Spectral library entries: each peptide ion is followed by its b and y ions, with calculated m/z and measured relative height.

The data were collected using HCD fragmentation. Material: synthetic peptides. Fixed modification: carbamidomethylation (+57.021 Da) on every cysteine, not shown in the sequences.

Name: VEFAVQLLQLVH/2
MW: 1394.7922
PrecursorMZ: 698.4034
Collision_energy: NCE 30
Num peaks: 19
156.077 38 y1
229.118 100 b2
255.145 24 y2
368.229 23 y3
376.187 48 b3
425.761 3 y7(2+)
447.224 59 b4
475.295 11 y8(2+)
496.288 27 y4
546.292 11 b5
584.348 4 y10(2+)
609.372 41 y5
674.351 4 b6
722.456 42 y6
787.435 8 b7
850.515 51 y7
949.583 45 y8
1020.620 27 y9
1167.688 33 y10

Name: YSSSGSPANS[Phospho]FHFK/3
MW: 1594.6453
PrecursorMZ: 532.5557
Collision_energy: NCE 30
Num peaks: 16
147.113 19 y1
251.103 46 b2
294.181 23 y2
431.240 18 y3
514.224 100 y8(2+)
557.740 13 y9(2+)
569.220 7 b6
578.309 9 y4
586.250 13 y10(2+)
629.766 16 y11(2+)
673.282 16 y12(2+)
716.798 11 y13(2+)
745.307 10 y5
859.350 12 y6
1027.440 59 y8
1171.493 4 y10

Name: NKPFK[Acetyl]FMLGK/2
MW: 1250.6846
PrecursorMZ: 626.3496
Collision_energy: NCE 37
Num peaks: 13
147.113 24 y1
204.134 44 y2
243.145 12 b2
317.218 23 y3
448.259 17 y4
456.754 2 y7(2+)
505.281 33 y8(2+)
569.328 5 y9(2+)
595.327 24 y5
765.433 24 y6
804.440 4 b6
912.501 27 y7
1009.554 100 y8

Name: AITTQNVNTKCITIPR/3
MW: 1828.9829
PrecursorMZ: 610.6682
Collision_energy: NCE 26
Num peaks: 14
185.128 13 b2
272.172 4 y2
286.176 5 b3
486.303 5 y4
551.805 4 y9(2+)
601.340 5 y10(2+)
616.309 2 b11(2+)
658.361 12 y11(2+)
722.390 16 y12(2+)
759.418 7 y6
772.914 28 y13(2+)
823.438 100 y14(2+)
887.513 1 y7
1102.604 2 y9

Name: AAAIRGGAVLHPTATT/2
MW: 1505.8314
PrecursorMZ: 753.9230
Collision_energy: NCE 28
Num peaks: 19
214.119 3 b3
221.113 3 y2
292.150 2 y3
393.198 2 y4
483.304 3 b5
490.251 67 y5
509.301 30 b11(2+)
557.828 3 b12(2+)
608.352 24 b13(2+)
627.310 10 y6
643.870 34 b14(2+)
668.384 2 b8
682.886 1 y14(2+)
694.394 30 b15(2+)
740.394 3 y7
767.452 8 b9
880.536 36 b10
1017.595 100 b11
1024.542 2 y11

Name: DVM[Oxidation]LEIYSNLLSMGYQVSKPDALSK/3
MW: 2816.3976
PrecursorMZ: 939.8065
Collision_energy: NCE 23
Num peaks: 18
215.103 12 b2
234.145 6 y2
362.138 100 b3
418.266 6 y4
475.222 35 b4
604.265 65 b5
630.346 18 y6
717.349 24 b6
755.882 12 y14(2+)
812.424 18 y15(2+)
845.473 6 y8
880.412 12 b7
925.988 12 y17(2+)
969.504 41 y18(2+)
1051.035 82 y19(2+)
1107.577 59 y20(2+)
1172.099 47 y21(2+)
1228.641 24 y22(2+)